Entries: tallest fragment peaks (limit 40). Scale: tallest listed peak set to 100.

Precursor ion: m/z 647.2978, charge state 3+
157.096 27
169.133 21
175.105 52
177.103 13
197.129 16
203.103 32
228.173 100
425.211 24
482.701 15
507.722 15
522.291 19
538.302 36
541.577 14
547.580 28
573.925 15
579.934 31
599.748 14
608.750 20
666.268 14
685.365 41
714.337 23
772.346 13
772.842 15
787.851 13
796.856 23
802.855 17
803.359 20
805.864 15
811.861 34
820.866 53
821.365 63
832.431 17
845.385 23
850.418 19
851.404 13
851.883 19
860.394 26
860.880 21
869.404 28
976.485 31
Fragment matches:
425.21: y3
538.30: y4
685.37: y5
832.43: y6
976.49: y8
608.75: y10²⁺
666.27: y11²⁺
772.35: y13²⁺
820.87: y14²⁺
547.58: y14³⁺
869.40: y15²⁺
579.93: y15³⁺
203.10: b2
599.75: y10-H2O²⁺
811.86: y14-H2O²⁺
860.39: y15-H2O²⁺
860.88: y15-NH3²⁺
175.11: a2
169.13: int. PV-CO
197.13: int. PV
522.29: int. PPVLD
772.84: y13²⁺ 13C
821.37: y14²⁺ 13C
Top hit: TTPPVLDSDGSFFLYSR and a calcium ion in place of two protons (+37.947 Da), position not fixed by the fragments
Chance of being right: 90%
Alternatives: none
Taxon: Homo sapiens
Precursor neutral mass: 1938.872 Da

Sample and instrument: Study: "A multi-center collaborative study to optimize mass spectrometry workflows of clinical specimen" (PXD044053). Sample origin: Homo sapiens. Proteins were cut into peptides with trypsin. Fragmented by HCD.